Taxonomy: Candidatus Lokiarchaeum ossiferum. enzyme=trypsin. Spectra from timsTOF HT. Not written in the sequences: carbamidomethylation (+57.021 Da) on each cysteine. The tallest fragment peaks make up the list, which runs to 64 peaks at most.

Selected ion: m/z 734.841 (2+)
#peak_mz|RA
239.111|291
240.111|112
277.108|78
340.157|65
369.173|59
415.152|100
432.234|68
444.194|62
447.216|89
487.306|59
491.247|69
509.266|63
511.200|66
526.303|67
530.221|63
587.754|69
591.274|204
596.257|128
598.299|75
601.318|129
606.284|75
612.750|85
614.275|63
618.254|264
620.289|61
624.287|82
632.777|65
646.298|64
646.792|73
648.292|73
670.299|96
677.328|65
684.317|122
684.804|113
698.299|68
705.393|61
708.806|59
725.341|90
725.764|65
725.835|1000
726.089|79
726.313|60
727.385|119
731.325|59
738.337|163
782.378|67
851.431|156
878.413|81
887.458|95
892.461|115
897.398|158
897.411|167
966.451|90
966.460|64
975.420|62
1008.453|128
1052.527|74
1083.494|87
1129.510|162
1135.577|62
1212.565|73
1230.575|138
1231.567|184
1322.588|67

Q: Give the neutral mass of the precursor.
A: (m/z − 1.00728) × 2 = 1467.667 Da.

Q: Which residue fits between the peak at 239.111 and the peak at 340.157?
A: Subtraction gives 101.046, which matches the residue mass of threonine (T) (101.048).

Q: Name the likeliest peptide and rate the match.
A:
1. THTYDLFGSGGGEK (very strong)

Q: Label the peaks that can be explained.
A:
m/z 239.111: b(2)
m/z 340.157: b(3)
m/z 447.216: y(5)
m/z 591.274: y(7)
m/z 618.254: b(5)
m/z 684.317: y(13)++
m/z 725.835: parent-H2O++
m/z 726.313: parent-NH3++
m/z 731.325: b(6)
m/z 738.337: y(8)
m/z 851.431: y(9)
m/z 878.413: b(7)
m/z 966.451: y(10)
m/z 1129.510: y(11)
m/z 1212.565: y(12)-H2O
m/z 1230.575: y(12)
m/z 1322.588: b(13)

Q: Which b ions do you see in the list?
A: b2, b3, b5, b6, b7 and b13.